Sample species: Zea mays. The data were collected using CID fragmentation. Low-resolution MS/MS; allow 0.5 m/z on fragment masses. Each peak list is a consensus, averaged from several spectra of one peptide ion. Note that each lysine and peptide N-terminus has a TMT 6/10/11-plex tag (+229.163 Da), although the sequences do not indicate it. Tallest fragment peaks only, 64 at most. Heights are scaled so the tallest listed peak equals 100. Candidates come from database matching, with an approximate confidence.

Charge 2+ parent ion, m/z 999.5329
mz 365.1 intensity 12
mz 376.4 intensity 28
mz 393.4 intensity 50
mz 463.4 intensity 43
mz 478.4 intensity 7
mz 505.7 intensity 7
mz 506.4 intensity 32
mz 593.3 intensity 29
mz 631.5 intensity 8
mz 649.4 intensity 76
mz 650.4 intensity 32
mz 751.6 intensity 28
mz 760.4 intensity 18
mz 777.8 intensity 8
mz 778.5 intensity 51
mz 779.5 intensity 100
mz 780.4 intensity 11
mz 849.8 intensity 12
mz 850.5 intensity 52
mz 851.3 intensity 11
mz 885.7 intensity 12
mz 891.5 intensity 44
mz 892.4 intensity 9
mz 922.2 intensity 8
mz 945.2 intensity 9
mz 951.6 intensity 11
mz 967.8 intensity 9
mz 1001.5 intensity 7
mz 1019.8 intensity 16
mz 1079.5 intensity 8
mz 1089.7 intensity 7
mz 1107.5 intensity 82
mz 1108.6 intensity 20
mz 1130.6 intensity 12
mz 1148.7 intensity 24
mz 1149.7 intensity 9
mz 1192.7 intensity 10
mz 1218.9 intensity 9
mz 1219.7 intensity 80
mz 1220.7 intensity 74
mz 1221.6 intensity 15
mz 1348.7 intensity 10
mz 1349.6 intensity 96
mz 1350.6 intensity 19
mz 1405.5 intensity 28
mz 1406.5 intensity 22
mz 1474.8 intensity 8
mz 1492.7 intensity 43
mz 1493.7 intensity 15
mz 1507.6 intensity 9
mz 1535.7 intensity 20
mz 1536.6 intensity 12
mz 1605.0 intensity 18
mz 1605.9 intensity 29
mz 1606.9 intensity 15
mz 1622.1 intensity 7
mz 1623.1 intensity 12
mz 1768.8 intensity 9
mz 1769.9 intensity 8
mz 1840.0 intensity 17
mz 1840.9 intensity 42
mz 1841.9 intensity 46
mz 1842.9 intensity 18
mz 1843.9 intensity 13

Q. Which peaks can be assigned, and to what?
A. a1+ 365.1, y1+ 376.4, b1+ 393.4, y2+ 463.4, a2+ 478.4, b2+ 506.4, b3+ 593.3, y3-H2O+ 631.5, y3+ 649.4, a5+ 751.6, y4-H2O+ 760.4, y4+ 778.5, b5+ 779.5, b5+ isotope 780.4, b6+ 850.5, b6+ isotope 851.3, y5+ 891.5, y5+ isotope 892.4, a7+ 951.6, y6-H2O+ 1001.5, y6+ 1019.8, b8-H2O+ 1089.7, b8+ 1107.5, b8+ isotope 1108.6, y7-H2O+ 1130.6, y7+ 1148.7, y7+ isotope 1149.7, a9+ 1192.7, y8+ 1219.7, y9+ 1348.7, b10+ 1349.6, b10+ isotope 1350.6, y10+ 1405.5, y10+ isotope 1406.5, y11-H2O+ 1474.8, y11+ 1492.7, y11+ isotope 1493.7, b11+ 1535.7, b11+ isotope 1536.6, y12+ 1605.9, y12+ isotope 1606.9

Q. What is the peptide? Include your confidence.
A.
  YLSGEAEQIEWSK | very strong, 99%

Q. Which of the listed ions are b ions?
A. b1, b2, b3, b5, b6, b8, b10 and b11.

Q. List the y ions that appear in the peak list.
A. y1, y2, y3, y4, y5, y6, y7, y8, y9, y10, y11 and y12.

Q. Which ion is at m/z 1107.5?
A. m/z 1107.5 = b8+; the first 8 residues (YLSGEAEQ), charge 1+.